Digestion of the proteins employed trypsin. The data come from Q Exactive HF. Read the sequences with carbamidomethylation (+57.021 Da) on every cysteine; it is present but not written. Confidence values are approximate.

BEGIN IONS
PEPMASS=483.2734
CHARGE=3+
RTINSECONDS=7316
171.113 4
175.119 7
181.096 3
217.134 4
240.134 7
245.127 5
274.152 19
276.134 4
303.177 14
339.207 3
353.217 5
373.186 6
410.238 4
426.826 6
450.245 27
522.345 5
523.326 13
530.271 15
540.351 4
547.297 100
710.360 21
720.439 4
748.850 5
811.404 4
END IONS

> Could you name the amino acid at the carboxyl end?
Arginine, written R.

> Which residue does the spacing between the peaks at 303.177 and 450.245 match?
The spacing comes out at 147.068. That corresponds to phenylalanine (F), residue mass 147.068.

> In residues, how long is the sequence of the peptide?
The peptide has 12 residues.

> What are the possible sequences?
QKVALPTYPFQR
How sure: 0.99

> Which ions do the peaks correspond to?
mz,ion
171.113,internal VA
175.119,y_1
217.134,internal PF-CO
240.134,b_2-NH3
245.127,internal PF
274.152,y_4^2
276.134,internal FQ
303.177,y_2
373.186,internal PFQ
410.238,b_4-NH3
450.245,y_3
523.326,b_5-NH3
530.271,y_4-NH3
540.351,b_5
547.297,y_4
710.360,y_5
720.439,b_7-H2O
811.404,y_6